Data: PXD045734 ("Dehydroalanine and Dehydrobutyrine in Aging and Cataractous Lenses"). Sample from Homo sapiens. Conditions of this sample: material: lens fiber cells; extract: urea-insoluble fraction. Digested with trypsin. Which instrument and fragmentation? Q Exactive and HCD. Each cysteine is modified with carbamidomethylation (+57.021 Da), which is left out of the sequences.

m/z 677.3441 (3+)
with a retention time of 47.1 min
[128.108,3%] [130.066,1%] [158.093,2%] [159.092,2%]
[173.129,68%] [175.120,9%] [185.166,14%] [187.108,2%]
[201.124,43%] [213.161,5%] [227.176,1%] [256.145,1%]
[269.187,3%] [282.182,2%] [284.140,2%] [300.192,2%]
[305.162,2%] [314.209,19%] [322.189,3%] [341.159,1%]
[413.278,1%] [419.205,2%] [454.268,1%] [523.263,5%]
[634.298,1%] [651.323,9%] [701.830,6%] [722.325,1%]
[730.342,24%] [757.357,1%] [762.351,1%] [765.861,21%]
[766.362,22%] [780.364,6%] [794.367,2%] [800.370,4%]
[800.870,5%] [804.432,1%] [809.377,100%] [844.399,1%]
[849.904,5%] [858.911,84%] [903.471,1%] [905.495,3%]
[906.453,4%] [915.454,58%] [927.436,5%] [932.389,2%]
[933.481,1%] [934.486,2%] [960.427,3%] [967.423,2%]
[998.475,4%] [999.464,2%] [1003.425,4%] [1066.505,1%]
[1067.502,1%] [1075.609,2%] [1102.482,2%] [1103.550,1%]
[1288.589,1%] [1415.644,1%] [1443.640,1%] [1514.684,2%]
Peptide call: unidentified